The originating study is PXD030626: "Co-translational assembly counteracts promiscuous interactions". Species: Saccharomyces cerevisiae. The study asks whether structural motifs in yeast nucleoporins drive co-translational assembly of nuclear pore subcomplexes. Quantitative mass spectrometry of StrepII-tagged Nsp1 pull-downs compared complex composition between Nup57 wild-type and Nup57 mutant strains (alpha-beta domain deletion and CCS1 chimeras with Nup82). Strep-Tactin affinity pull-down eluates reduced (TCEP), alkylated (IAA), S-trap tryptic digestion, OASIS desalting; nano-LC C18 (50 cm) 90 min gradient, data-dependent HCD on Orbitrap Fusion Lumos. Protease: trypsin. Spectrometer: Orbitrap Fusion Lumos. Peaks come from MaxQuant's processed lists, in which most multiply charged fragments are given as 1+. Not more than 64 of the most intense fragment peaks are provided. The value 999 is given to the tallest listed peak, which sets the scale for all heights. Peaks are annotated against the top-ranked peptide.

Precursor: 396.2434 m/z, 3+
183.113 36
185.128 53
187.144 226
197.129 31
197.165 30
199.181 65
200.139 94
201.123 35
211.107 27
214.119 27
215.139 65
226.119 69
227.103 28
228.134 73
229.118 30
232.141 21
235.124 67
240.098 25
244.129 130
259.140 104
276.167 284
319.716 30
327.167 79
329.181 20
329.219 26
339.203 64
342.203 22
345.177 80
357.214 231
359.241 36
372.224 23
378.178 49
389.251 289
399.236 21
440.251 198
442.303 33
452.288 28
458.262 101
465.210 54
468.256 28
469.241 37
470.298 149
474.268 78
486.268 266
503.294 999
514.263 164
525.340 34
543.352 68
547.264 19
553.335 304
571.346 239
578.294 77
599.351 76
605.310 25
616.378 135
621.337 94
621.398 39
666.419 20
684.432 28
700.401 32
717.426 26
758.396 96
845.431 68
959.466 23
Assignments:
187.14: internal LT-CO
197.13: internal LT-H2O
200.14: internal IN-CO
201.12: internal DI-CO
215.14: internal LT
226.12: b(2)-H2O
227.10: b(2)-NH3
228.13: internal IN
229.12: internal DI
244.13: b(2)
259.14: y(2)-NH3
276.17: y(2)
329.18: internal TIN
329.22: a(3)
339.20: b(3)-H2O
342.20: internal DIL
357.21: b(3)
372.22: y(3)-NH3
389.25: y(3)
442.30: a(4)
452.29: b(4)-H2O
470.30: b(4)
486.27: y(4)-NH3
503.29: y(4)
543.35: a(5)
553.34: b(5)-H2O
571.35: b(5)
599.35: y(5)-NH3
616.38: y(5)
666.42: b(6)-H2O
684.43: b(6)
700.40: y(6)-NH3
717.43: y(6)
Sequences that fit:
  KDILTINLTR: 0.99
Mods: none; Formula: C52H95N15O16; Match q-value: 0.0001; Species: Saccharomyces cerevisiae; Observed mass: 1185.708 Da; Stretches of unproven order: K1-D2, T9-R10